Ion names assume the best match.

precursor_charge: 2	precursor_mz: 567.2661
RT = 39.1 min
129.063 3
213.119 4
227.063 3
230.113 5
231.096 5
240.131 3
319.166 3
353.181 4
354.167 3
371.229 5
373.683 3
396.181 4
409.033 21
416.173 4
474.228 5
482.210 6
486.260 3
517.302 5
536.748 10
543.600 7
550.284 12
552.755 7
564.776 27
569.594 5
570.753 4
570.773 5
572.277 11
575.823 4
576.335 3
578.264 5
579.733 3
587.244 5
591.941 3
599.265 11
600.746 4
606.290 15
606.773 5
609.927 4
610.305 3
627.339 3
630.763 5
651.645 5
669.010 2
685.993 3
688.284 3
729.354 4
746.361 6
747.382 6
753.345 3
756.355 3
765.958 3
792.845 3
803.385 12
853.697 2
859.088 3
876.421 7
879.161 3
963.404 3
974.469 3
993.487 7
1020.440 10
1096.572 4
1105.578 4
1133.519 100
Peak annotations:
319.17: y3 +GSR
746.36: y7
373.68: y7++
803.39: y8 +G
963.40: y9 +C[+57.0215]
482.21: y9++
1020.44: y10 +G
1133.52: p
Plausible peptides:
  IGC[+57.0215]GPC[+57.0215]GLGSR: fairly confident, 90%
Molecular formula: C44H76N16O15S2; Calculated monoisotopic mass: 1132.5117 Da; Explained intensity: 32%; Bond coverage: 5 of 10; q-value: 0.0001; Precursor neutral mass: 1132.518 Da; Residues the ladder does not order: P5-L8, G9-R11

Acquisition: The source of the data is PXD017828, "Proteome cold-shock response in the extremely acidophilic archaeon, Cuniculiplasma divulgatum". Sample source (organism): Cuniculiplasma divulgatum. Conditions of this sample: strain: S5 (JCM 30642T); material: cells; medium: modified DSMZ medium 88. The digestion used trypsin.